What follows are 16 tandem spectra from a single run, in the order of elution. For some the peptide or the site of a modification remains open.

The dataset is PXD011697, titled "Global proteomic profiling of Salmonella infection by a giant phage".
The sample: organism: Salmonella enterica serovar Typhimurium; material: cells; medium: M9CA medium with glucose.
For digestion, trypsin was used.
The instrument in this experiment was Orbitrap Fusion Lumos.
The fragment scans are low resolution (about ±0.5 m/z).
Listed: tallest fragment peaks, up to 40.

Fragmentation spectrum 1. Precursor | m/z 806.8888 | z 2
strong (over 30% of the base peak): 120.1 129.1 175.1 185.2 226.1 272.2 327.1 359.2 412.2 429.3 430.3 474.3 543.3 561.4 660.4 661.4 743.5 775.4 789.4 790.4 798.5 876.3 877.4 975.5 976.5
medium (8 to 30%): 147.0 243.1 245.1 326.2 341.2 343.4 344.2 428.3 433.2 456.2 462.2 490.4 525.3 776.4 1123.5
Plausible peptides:
- QNTFFVTN(+0.98)SGVQNR [65%]
- QNTFFVTNSGVQN(+0.98)R [20%]
- QNTFFVTNSGVQ(+0.98)NR [15%]
Observed mass: 1611.763 Da
Interpreted peaks under the best match:
120.1,imm F
175.1,y1
226.1,b2-17
243.1,b2
326.2,b3-18
327.1,b3-17
344.2,b3
660.4,y6
661.4,y6 M+1
775.4,y7
776.4,y7 M+1
876.3,y8
877.4,y8 M+1
975.5,y9

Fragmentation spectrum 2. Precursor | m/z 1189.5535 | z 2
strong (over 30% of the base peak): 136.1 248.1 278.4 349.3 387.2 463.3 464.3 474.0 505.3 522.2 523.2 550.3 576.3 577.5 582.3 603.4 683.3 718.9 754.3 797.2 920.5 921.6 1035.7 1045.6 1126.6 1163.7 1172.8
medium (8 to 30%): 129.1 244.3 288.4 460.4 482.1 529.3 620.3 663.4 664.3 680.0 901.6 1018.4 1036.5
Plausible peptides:
- VGDDYYSATQN(+0.98)KDGSISINTTK [75%]
- VGDDYYSATQ(+0.98)NKDGSISINTTK [10%]
- VGDDYYSATQNKDGSISIN(+0.98)TTK [10%]
Observed mass: 2377.092 Da
Interpreted peaks under the best match:
129.1,a2 or y1-18
136.1,imm Y
244.3,a3
248.1,y2
349.3,y3
387.2,b4
463.3,y4
550.3,b5
576.3,y5
582.3,y11^2
663.4,y6
920.5,y9
921.6,y9 M+1
1035.7,y10
1036.5,y10 M+1
1163.7,y11

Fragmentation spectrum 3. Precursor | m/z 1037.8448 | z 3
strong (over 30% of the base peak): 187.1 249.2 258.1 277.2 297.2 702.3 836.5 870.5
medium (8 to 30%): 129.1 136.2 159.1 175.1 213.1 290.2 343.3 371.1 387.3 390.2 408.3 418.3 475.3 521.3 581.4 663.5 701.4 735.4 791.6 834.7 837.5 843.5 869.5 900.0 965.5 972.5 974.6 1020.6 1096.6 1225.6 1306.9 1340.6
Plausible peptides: not identified
Observed mass: 3110.513 Da

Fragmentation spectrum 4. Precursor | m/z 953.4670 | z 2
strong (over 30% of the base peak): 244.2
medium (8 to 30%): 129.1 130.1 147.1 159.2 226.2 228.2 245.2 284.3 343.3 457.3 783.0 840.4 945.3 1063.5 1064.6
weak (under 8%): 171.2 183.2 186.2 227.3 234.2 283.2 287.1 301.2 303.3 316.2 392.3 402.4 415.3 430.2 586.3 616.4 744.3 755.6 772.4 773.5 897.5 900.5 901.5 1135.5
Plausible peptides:
- INN(+0.98)GKTDVYQWENVPK [65%]
- INNGKTDVYQ(+0.98)WENVPK [10%]
Observed mass: 1904.919 Da
Interpreted peaks under the best match:
129.1,y1-18
147.1,y1
159.2,imm W
226.2,y2-18
228.2,b2
244.2,y2
343.3,y3
457.3,y4
586.3,y5
744.3,b7
772.4,y6
840.4,y14^2
900.5,y7
945.3,prec-17^2
1063.5,y8

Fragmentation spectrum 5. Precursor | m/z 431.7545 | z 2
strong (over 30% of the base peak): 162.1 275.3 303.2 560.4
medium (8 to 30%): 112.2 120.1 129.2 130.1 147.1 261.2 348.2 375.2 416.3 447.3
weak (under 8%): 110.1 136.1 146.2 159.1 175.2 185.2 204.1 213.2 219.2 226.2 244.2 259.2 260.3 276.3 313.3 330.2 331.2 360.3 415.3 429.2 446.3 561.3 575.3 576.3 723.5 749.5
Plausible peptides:
- (+26.02)-LYIVSNK [80%]
Observed mass: 861.494 Da
Interpreted peaks:
112.2,a1
129.2,y1-18
136.1,imm Y
147.1,y1
244.2,y2-17
261.2,y2
275.3,a2
303.2,b2
330.2,y3-18
331.2,y3-17
348.2,y3
416.3,b3
429.2,y4-18
447.3,y4
560.4,y5
561.3,y5 M+1
723.5,y6

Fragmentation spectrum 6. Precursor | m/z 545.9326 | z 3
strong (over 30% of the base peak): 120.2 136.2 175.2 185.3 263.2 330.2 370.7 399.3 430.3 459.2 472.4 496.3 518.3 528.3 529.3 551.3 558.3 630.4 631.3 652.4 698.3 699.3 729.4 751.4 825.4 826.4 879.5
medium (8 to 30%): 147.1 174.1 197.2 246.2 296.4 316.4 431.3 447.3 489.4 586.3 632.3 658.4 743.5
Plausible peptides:
- (+26.02)-TRPDLSEIFDDSSK [35%]
Observed mass: 1634.776 Da
Interpreted peaks:
120.2,imm F
147.1,y1
296.4,b5-18^2
496.3,b4
551.3,y5
658.4,b11^2
698.3,y6
699.3,y6 M+1
825.4,b7
826.4,b7 M+1

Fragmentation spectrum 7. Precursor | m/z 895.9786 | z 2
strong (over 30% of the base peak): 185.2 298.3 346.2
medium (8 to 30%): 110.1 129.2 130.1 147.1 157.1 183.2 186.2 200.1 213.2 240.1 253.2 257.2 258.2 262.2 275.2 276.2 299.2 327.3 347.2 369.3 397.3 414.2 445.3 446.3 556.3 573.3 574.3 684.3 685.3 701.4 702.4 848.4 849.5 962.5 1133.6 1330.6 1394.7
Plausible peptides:
- IAIVNM(+15.99)GNLFQQ(+0.98)VAQK [40%]
- IAIVNM(+15.99)GNLFQ(+0.98)QVAQK [35%]
- IAIVNM(+15.99)GNLFQQVAQ(+0.98)K [20%]
Observed mass: 1789.943 Da
Interpreted peaks under the best match:
129.2,y1-18
147.1,y1
157.1,a2
185.2,b2
257.2,y2-18
258.2,y2-17
275.2,y2
298.3,b3
346.2,y3
369.3,a4
397.3,b4
445.3,y4
556.3,y5-18
574.3,y5
684.3,y6-18
702.4,y6
849.5,y7
962.5,y8
1133.6,y10
1394.7,y12

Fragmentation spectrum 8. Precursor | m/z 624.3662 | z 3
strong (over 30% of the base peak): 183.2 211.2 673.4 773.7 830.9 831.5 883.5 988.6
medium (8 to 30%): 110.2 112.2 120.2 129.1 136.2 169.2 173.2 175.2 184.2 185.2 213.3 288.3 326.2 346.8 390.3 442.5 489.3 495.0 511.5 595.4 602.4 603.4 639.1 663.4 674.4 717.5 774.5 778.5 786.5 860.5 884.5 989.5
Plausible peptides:
- (+26.02)-ALDIRPPAQPLALVSGAR [85%]
Mass error: -1.1 ppm | Explained intensity: 65% | Bond coverage: 12 of 17 | Observed mass: 1870.077 Da | Residues the ladder does not order: A1-L2, I4-R5, P7-A8, S15-A17
Interpreted peaks:
175.2,y1
183.2,a2
211.2,b2
326.2,b3
346.8,b6^2
390.3,y4
442.5,y9^2
489.3,y5
495.0,b9^2
595.4,b5
602.4,y6
603.4,y6 M+1
639.1,y13^2
673.4,y7
773.7,y15^2
786.5,y8
830.9,y16^2
860.5,b8
883.5,y9
884.5,y9 M+1
988.6,b9
989.5,b9 M+1

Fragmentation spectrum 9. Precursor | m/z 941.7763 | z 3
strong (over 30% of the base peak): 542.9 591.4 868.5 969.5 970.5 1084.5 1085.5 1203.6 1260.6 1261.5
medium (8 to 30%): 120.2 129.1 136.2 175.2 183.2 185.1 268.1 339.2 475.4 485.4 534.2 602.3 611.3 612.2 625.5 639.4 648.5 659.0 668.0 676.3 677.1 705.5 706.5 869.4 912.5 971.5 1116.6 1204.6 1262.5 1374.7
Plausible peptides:
- YRYEQDDNPLGVIGSFTYTEK(+57.02)DR [70%]
Observed mass: 2822.307 Da
Interpreted peaks:
120.2,imm F
136.2,imm Y
175.2,y1
475.4,y3
485.4,y7^2
542.9,b8^2
591.4,b9^2
602.3,y9^2
612.2,b4
676.3,b11^2
705.5,y5
706.5,y5 M+1
868.5,y6
869.4,y6 M+1
969.5,y7
970.5,b7
971.5,b7 M+1
1084.5,b8
1085.5,b8 M+1
1116.6,y8
1203.6,y9
1204.6,y9 M+1
1260.6,y10

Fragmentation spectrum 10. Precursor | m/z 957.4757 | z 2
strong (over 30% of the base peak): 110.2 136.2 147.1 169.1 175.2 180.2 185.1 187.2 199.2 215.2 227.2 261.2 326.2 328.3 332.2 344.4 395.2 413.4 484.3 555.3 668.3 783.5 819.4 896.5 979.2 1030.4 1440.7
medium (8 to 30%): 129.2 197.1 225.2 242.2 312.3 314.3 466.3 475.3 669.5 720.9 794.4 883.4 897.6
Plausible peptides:
- LLN(+0.98)SEEM(+15.99)ALLDIAASHVA [80%]
Observed mass: 1912.937 Da
Interpreted peaks:
110.2,imm H
199.2,a2
227.2,b2
314.3,a3
326.2,y3
395.2,y4-18
413.4,y4
466.3,y5-18
484.3,y5
555.3,y6
668.3,y7
783.5,y8
896.5,y9
897.6,y9 M+1

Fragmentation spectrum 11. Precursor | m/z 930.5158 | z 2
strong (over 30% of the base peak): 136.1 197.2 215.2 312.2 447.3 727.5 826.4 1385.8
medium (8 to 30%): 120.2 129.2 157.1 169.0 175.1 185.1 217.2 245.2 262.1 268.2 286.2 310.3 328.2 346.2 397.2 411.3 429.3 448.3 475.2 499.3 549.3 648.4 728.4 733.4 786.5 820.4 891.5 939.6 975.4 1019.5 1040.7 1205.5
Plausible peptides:
- (+26.02)-VADYPFTTLVPSLGVVR [90%]
Mass error: -1.2 ppm | Explained intensity: 55% | Bond coverage: 8 of 16 | Observed mass: 1859.017 Da | Residues the ladder does not order: V1-A2, P5-T7, P11-V16
Interpreted peaks:
120.2,imm F
136.1,imm Y
157.1,y1-18
169.0,a2
175.1,y1
197.2,b2
312.2,b3
447.3,a4
475.2,b4
727.5,y7
728.4,y7 M+1
820.4,b7
826.4,y8
939.6,y9
1040.7,y10
1385.8,y13

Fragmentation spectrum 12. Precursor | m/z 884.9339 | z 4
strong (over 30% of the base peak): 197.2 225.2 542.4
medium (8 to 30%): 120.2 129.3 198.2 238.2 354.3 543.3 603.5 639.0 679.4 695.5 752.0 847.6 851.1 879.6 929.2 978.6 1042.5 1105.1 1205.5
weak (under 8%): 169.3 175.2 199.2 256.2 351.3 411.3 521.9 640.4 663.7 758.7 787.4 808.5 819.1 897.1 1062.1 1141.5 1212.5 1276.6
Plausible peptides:
- (+26.02)-VVEGTQFEC(+57.02)LKDTFVGPTLIAYSM(+15.99)EHPGAAAR [90%]
Mass error: -1.4 ppm | Explained intensity: 79% | Bond coverage: 17 of 31 | Observed mass: 3535.706 Da | Residues the ladder does not order: V1-V2, T5-Q6, E8-F14, P17-T18, S23-M24, P27-A31
Interpreted peaks:
120.2,imm F
175.2,y1
197.2,a2
225.2,b2
354.3,b3
411.3,b4
521.9,y10^2
542.4,y6
543.3,y6 M+1
603.5,y11^2
639.0,y12^2
640.4,b6
679.4,y7
695.5,y13^2
752.0,y14^2
787.4,b7
808.5,y8
851.1,y16^2
879.6,y17^2
929.2,y18^2
1042.5,y10
1062.1,y29^3
1105.1,y30^3
1205.5,y11
1276.6,y12

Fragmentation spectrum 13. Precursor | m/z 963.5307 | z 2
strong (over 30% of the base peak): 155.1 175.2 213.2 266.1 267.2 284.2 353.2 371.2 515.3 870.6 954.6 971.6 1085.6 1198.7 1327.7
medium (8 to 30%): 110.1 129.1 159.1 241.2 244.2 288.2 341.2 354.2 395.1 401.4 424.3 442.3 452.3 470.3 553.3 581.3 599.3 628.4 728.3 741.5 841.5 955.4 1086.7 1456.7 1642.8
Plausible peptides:
- (+26.02)-EKSVEELNTELLNLLR [90%]
Mass error: -0.1 ppm | Explained intensity: 73% | Bond coverage: 14 of 15 | Observed mass: 1925.047 Da | Residues the ladder does not order: E1-K2
Interpreted peaks:
175.2,y1
266.1,b2-18
267.2,b2-17
284.2,b2
288.2,y2
353.2,b3-18
371.2,b3
401.4,y3
442.3,a4
452.3,b4-18
470.3,b4
515.3,y4
581.3,b5-18
599.3,b5
628.4,y5
728.3,b6
741.5,y6
841.5,b7
870.6,y7
954.6,prec-18^2
971.6,y8
1085.6,y9
1086.7,y9 M+1
1198.7,y10
1327.7,y11
1456.7,y12
1642.8,y14

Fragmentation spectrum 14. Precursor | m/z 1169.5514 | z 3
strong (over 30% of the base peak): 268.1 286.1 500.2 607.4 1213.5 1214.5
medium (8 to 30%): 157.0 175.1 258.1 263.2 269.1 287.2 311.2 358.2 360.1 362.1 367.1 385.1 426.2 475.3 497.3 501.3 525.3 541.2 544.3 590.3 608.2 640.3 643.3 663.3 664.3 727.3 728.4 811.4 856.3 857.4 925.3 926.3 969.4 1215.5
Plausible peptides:
- (+42.01)-DQVDYM(+15.99)DVSTQQVVSVGASLIPFLEHDDANR [35%]
Observed mass: 3505.632 Da
Interpreted peaks:
157.0,y1-18
175.1,y1
258.1,a2
268.1,b2-18
286.1,b2
360.1,y3
367.1,b3-18
385.1,b3
475.3,y4
500.2,b4
501.3,b4 M+1
590.3,y5
607.4,y10^2
663.3,b5
727.3,y6
728.4,y6 M+1
856.3,y7
925.3,b7
969.4,y8
1213.5,y10
1214.5,y10 M+1

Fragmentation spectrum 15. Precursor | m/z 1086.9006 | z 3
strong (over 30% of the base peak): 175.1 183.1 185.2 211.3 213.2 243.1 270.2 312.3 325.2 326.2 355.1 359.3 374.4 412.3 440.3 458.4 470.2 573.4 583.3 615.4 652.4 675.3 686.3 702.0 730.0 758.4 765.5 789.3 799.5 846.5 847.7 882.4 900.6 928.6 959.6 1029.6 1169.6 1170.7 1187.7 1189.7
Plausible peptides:
- IVILPHQDLC(+57.02)PDGAVLEAETGETILDVALR isolated at M+1 [25%]
- IVILPHQ(+0.98)DLC(+57.02)PDGAVLEAETGETILDVALR [20%]
Observed mass: 3257.680 Da (M+1 peak)
Interpreted peaks under the best match:
175.1,y1
185.2,a2
213.2,b2
270.2,y2-18
326.2,b3
359.3,y3
440.3,y4-18
458.4,y4
573.4,y5
686.3,y6
730.0,b13^2
765.5,b14^2
799.5,y7
900.6,y8 or y17^2
1029.6,y9 or b9
1187.7,y11
1189.7,b10

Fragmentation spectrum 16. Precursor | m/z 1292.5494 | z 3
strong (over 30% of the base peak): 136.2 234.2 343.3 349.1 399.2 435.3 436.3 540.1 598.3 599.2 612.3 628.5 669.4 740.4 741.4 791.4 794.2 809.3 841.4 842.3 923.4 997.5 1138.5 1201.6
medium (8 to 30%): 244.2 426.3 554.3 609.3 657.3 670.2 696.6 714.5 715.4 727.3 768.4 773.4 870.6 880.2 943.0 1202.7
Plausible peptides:
- NQDNHSINSQN(+0.98)GDGVGYTM(+15.99)AYEFDGFGVTAAYSNSK [60%]
Observed mass: 3874.626 Da
Interpreted peaks:
136.2,imm Y
234.2,y2
349.1,b6^2
435.3,y4
598.3,y5
599.2,y5 M+1
609.3,b5
669.4,y6
670.2,y6 M+1
740.4,y7
741.4,y7 M+1
791.4,b15^2 or b7-18
809.3,b7
841.4,y8
842.3,y8 M+1
923.4,b8
943.0,b18-18^2
997.5,y10
1138.5,b10
1201.6,y12
1202.7,y12 M+1